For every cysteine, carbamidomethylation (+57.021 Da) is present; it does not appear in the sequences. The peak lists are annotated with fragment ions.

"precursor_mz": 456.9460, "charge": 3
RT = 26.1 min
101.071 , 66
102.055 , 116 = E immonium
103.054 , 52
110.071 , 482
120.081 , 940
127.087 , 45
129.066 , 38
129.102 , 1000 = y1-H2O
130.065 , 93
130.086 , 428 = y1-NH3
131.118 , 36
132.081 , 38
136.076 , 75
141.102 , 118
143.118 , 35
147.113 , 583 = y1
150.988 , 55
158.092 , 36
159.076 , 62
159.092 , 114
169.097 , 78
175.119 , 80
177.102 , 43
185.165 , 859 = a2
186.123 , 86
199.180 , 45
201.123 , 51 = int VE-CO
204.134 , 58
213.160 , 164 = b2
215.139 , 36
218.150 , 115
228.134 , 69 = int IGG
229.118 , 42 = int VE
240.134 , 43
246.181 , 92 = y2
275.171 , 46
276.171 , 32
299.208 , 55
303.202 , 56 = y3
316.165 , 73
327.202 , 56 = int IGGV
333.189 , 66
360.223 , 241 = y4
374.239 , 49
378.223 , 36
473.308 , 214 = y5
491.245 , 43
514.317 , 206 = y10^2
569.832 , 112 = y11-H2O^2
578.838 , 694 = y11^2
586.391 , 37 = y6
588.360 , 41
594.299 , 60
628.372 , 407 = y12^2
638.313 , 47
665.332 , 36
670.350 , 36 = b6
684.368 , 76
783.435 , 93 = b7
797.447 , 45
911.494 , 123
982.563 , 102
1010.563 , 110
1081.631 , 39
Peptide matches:
1. LVEGRDLIIGGVK [firm]
Modified residues: none
Molecular formula: C61H109N17O18
Theoretical neutral mass: 1367.8136 Da
Share of listed intensity explained: 58%
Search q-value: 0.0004
Protein match: 2-C-methyl-D-erythritol 2,4-cyclodiphosphate synthase (ispF, C7G6V0)
Location: 12-24
Organism: Roseburia intestinalis
Measured neutral mass: 1367.816 Da

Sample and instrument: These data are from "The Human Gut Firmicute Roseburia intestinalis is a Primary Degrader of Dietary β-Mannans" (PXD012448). Sample: Roseburia intestinalis L1-82. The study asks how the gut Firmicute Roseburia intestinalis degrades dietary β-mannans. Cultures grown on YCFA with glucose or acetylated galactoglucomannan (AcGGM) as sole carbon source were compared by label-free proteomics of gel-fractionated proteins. Recorded for this sample: strain: L1-82; genome: PRJNA30005; medium: YCFA with 0.5% glucose; time: mid-exponential phase. Digestion: trypsin. The spectra come from Q Exactive, and fragmentation was by HCD.